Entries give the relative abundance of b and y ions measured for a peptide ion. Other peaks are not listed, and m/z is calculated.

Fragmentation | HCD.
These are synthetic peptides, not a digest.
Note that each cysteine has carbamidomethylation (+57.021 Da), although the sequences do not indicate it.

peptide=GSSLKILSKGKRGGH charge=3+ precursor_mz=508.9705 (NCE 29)
145.061=143 = b2
156.077=143 = y1
306.172=285 = y6²⁺
413.736=285 = y8²⁺
470.278=428 = y9²⁺
526.820=999 = y10²⁺
590.867=999 = y11²⁺
611.337=428 = y6
647.409=285 = y12²⁺
685.417=143 = b14²⁺
690.925=571 = y13²⁺

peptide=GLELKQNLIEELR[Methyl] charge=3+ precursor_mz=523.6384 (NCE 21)
171.113=150 = b2
300.155=40 = b3
302.219=40 = y2
337.198=160 = y5²⁺
392.222=60 = b7²⁺
431.261=120 = y3
448.764=390 = b8²⁺
505.306=120 = b9²⁺
560.304=999 = y4
578.838=120 = y9²⁺
635.380=230 = y10²⁺
673.388=549 = y5
690.890=120 = b12²⁺
699.901=599 = y11²⁺
783.436=210 = b7
896.520=350 = b8

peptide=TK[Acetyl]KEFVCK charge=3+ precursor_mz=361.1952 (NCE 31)
147.113=220 = y1
203.610=10 = y3²⁺
265.153=30 = b4²⁺
272.160=150 = b2
277.144=10 = y4²⁺
307.143=999 = y2
338.687=10 = b5²⁺
400.255=50 = b3
405.713=80 = y6²⁺
406.212=380 = y3
490.765=190 = y7²⁺
529.298=110 = b4
553.280=200 = y4
676.366=40 = b5
682.323=180 = y5
810.418=80 = y6

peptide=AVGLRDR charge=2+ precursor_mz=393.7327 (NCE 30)
171.113=382 = b2
175.119=999 = y1
228.134=118 = b3
280.169=29 = y4²⁺
290.146=88 = y2
308.680=191 = y5²⁺
358.214=220 = y6²⁺
497.319=294 = b5
612.346=397 = b6
616.353=176 = y5

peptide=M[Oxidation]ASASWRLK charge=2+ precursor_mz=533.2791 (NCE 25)
147.113=166 = y1
219.080=999 = b2
260.197=83 = y2
306.112=208 = b3
377.149=83 = b4
416.298=83 = y3
424.243=291 = y7²⁺
459.761=42 = y8²⁺
460.226=83 = b8²⁺
602.377=166 = y4
689.409=375 = y5
760.446=375 = y6
806.361=42 = b7
847.478=708 = y7
918.516=125 = y8
919.445=83 = b8

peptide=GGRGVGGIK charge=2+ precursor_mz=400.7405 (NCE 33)
115.050=22 = b2
147.113=505 = y1
260.197=34 = y2
271.151=67 = b3
317.218=22 = y3
328.173=11 = b4
374.240=34 = y4
427.241=45 = b5
484.263=67 = b6
530.330=67 = y6
541.284=999 = b7
654.368=247 = b8

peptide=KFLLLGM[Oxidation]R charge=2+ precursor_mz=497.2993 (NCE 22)
175.119=20 = y1
276.171=180 = b2
359.718=10 = y6²⁺
379.176=260 = y3
389.255=130 = b3
433.252=60 = y7²⁺
492.260=260 = y4
502.339=140 = b4
605.344=300 = y5
615.423=140 = b5
718.428=659 = y6
819.480=10 = b7
865.496=999 = y7

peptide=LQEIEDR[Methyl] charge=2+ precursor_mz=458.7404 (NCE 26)
189.135=70 = y1
242.150=340 = b2
273.648=20 = y4²⁺
304.162=80 = y2
371.193=90 = b3
402.198=70 = y6²⁺
433.204=160 = y3
546.288=240 = y4
675.331=999 = y5
803.389=90 = y6

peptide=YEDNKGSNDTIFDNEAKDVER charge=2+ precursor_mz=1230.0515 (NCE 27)
403.230=333 = y3
960.474=666 = y8
1023.401=666 = b9
1026.485=999 = y18²⁺
1083.999=333 = y19²⁺
1436.702=333 = y12
1499.629=333 = b13

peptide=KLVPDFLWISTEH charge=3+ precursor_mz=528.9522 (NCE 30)
156.077=470 = y1
242.186=30 = b2
285.119=100 = y2
293.645=40 = y5²⁺
341.255=260 = b3
386.167=200 = y3
386.685=80 = y6²⁺
443.227=70 = y7²⁺
473.199=999 = y4
500.287=30 = b8²⁺
553.334=320 = b5
586.283=869 = y5
700.403=949 = b6
772.362=659 = y6
813.487=759 = b7
885.446=40 = y7
999.566=220 = b8

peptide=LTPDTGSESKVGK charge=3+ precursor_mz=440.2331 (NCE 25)
147.113=10 = y1
152.105=30 = y3²⁺
204.134=30 = y2
215.139=190 = b2
259.668=30 = y5²⁺
303.203=20 = y3
446.740=60 = y9²⁺
504.254=50 = y10²⁺
518.330=20 = y5
552.780=999 = y11²⁺
603.304=60 = y12²⁺
647.372=10 = y6
734.404=10 = y7
791.426=40 = y8
892.473=60 = y9
1007.500=30 = y10

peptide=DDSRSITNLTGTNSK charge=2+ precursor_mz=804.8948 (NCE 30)
147.113=57 = y1
234.145=113 = y2
348.188=75 = y3
449.235=38 = y4
474.194=19 = b4
506.257=113 = y5
607.305=94 = y6
674.310=57 = b6
689.868=999 = y13²⁺
720.389=38 = y7
731.842=38 = b14²⁺
747.381=170 = y14²⁺
775.358=38 = b7
834.432=38 = y8
889.401=75 = b8
935.479=57 = y9
1002.485=113 = b9
1103.533=94 = b10
1135.595=19 = y11
1160.554=38 = b11
1261.602=57 = b12
1375.645=57 = b13
1462.677=38 = b14

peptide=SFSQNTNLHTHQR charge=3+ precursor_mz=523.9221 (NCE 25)
235.108=130 = b2
322.140=20 = b3
503.762=40 = y8²⁺
541.284=20 = y4
560.784=140 = y9²⁺
624.813=80 = y10²⁺
668.329=999 = y11²⁺
678.343=10 = y5
741.863=10 = y12²⁺